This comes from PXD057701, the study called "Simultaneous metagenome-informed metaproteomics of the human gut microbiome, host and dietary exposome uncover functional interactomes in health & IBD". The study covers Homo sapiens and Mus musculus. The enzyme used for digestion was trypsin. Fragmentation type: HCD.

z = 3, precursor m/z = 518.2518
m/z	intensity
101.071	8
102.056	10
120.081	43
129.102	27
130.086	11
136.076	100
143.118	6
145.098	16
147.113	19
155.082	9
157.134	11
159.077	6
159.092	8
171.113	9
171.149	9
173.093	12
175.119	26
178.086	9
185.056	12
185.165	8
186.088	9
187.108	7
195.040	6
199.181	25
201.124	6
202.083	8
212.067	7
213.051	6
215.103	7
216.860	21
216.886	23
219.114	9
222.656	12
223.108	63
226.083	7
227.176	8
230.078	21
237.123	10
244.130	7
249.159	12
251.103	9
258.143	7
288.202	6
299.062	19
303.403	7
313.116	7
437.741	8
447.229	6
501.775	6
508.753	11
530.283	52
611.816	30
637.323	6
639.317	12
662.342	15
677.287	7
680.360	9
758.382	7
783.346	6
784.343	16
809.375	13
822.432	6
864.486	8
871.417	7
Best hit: DNTYGQVSEDLRR
Certainty: confident
Modified residues: none
Molecular formula: C63H101N21O25
Precursor error: +3.7 ppm
Cleavages seen: 7 of 12
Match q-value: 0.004
From protein: Fibrinogen alpha chain (Fga, E9PV24)
Position in protein: 125-137
Taxon: Mus musculus
Cleavage: one end was not made by the enzyme
Peak labels:
101.071 → imm. Q
102.056 → imm. E
136.076 → imm. Y
175.119 → y1
202.083 → a2
212.067 → b2-H2O
213.051 → b2-NH3
222.656 → y3 2+
230.078 → b2
313.116 → b3-H2O
437.741 → y7 2+
501.775 → y8 2+
530.283 → y9 2+
611.816 → y10 2+
662.342 → y11 2+
758.382 → y6-NH3